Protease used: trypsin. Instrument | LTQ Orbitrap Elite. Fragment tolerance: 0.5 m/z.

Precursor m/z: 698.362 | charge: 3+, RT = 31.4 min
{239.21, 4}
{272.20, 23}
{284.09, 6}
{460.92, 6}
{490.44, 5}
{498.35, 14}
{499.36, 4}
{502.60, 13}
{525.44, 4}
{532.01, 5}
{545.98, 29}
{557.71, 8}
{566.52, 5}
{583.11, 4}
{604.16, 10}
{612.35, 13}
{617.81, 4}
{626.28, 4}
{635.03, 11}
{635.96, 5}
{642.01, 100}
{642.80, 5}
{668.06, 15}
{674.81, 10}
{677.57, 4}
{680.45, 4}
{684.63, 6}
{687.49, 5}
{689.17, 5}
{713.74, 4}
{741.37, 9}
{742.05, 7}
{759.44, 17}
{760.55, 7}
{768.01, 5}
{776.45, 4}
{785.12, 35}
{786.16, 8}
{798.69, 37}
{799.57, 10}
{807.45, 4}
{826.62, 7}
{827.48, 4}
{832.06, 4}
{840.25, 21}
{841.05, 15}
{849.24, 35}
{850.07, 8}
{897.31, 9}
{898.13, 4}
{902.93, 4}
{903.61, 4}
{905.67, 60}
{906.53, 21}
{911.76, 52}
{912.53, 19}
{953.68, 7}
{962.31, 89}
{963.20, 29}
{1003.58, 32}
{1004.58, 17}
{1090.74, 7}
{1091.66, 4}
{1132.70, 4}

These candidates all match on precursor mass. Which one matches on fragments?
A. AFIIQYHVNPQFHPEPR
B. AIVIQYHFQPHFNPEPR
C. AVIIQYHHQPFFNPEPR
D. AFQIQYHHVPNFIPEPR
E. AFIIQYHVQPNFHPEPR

Which one? C, AVIIQYHHQPFFNPEPR. Match counts for b and y ions: 6 for A, 14 for B, 21 for C, 6 for D and 6 for E.

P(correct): 0.99
Peak labels: 272.20 = y2 | 498.35 = y4 | 612.35 = y5 | 759.44 = y6 | 906.53 = y7 | 1003.58 = y8 | 502.60 = y8²⁺ | 635.03 = y10²⁺ | 785.12 = y12²⁺ | 849.24 = y13²⁺ | 905.67 = y14²⁺ | 604.16 = y14³⁺ | 962.31 = y15²⁺ | 642.01 = y15³⁺ | 674.81 = y16³⁺ | 525.44 = b5 | 1090.74 = b9 | 545.98 = b9²⁺ | 668.06 = b11²⁺ | 798.69 = b13²⁺ | 911.76 = b15²⁺ | 807.45 = b7-H2O | 741.37 = y6-H2O or b12²⁺ | 499.36 = y4 isotope | 760.55 = y6 isotope | 1004.58 = y8 isotope | 1091.66 = b9 isotope